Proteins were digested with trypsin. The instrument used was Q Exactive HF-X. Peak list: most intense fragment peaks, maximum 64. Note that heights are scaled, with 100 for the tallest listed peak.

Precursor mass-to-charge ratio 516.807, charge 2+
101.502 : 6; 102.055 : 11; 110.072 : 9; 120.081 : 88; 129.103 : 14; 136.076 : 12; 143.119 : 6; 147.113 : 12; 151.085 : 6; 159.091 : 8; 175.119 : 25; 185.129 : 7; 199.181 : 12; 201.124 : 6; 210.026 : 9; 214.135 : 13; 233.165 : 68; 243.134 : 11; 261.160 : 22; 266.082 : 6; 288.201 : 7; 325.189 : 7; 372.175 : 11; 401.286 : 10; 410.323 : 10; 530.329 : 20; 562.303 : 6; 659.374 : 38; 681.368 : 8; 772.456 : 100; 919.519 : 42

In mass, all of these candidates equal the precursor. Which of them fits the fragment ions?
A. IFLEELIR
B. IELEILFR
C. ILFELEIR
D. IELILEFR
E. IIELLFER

Candidate A, IFLEELIR. Ion types: b and y; matched: 8 for A, 3 for B, 5 for C, 3 for D and 2 for E.

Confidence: 0.99
Ion assignments: {"102.055": "Imm-E", "120.081": "Imm-F", "175.119": "y1", "233.165": "a2", "243.134": "internal LE", "261.160": "b2", "288.201": "y2", "372.175": "internal LEE", "401.286": "y3", "530.329": "y4", "659.374": "y5", "772.456": "y6", "919.519": "y7"}